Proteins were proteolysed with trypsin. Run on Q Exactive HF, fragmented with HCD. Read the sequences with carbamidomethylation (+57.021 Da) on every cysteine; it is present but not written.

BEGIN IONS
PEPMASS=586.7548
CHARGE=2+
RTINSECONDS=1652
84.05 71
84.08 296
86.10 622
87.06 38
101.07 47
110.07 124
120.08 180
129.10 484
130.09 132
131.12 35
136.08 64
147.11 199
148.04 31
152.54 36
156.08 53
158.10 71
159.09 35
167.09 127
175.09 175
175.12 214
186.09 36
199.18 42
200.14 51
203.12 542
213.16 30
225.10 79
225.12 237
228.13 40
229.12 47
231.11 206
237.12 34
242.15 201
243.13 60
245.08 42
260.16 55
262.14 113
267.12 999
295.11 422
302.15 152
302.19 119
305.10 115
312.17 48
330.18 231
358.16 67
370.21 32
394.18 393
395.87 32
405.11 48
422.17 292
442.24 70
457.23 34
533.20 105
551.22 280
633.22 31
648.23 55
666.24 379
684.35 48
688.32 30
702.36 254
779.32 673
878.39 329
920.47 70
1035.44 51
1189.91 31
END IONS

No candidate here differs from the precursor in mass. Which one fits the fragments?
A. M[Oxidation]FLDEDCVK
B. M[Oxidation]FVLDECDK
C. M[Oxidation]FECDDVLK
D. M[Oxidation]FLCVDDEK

Chosen: B (M[Oxidation]FVLDECDK). Match counts for b and y ions: 3 for A, 9 for B, 3 for C and 3 for D.

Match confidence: 99%
Peak assignments: a2 267.12, y6 779.32, imm. L/I 86.10, y1-18 129.10, b2 295.11, b3 394.18, y5 666.24, y7 878.39, imm. K-17 84.08, y3 422.17, y4 551.22, b3-64 330.18, b2-64 231.11, y1 147.11, imm. F 120.08, y1-17 130.09, y2 262.14, y4-18 533.20, imm. E-18 84.05, y5-18 648.23, internal LD 229.12, internal DE 245.08, internal VLDE 457.23, internal VL 213.16